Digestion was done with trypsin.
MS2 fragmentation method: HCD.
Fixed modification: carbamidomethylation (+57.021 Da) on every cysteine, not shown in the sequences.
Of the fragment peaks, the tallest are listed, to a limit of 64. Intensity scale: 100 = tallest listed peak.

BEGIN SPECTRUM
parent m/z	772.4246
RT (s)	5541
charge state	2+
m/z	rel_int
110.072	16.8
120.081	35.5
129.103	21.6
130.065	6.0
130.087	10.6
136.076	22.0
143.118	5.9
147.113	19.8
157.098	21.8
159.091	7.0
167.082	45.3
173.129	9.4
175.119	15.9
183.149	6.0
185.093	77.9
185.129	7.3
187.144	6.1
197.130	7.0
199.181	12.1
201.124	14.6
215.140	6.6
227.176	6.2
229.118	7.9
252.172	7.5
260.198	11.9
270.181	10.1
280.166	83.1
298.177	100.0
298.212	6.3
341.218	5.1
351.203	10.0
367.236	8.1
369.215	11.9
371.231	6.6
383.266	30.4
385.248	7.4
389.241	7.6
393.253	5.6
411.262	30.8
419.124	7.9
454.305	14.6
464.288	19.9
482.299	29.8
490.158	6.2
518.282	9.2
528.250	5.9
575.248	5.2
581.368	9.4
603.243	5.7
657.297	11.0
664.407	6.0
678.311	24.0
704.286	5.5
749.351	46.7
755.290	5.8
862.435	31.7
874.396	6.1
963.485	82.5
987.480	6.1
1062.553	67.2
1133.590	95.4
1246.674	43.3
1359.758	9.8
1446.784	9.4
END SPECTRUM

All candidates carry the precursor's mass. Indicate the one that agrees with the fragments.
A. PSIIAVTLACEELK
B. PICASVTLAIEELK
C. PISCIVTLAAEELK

Candidate A: PSIIAVTLACEELK.

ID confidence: 99%
Interpreted peaks: 298.177 = b3, 1133.590 = y10, 280.166 = b3-18, 963.485 = y8, 185.093 = b2, 1062.553 = y9, 749.351 = y6, 167.082 = b2-18, 1246.674 = y11, 862.435 = y7, 411.262 = b4, 383.266 = a4, 482.299 = b5, 678.311 = y5, 157.098 = a2, 129.103 = y1-18, 464.288 = b5-18, 147.113 = y1, 201.124 = int. SI, 454.305 = a5, 199.181 = int. II-28, 260.198 = y2, 130.087 = y1-17, 270.181 = a3, 1359.758 = y12, 581.368 = b6, 173.129 = int. SI-28, 1446.784 = y13, 518.282 = y4, 419.124 = int. CEE, 389.241 = y3, 385.248 = int. SIIA, 185.129 = int. IA, 197.130 = int. TL-18, 215.140 = int. TL, 371.231 = y3-18, 298.212 = int. IIA, 227.176 = int. II, 187.144 = int. TL-28, 664.407 = b7-18, 393.253 = b4-18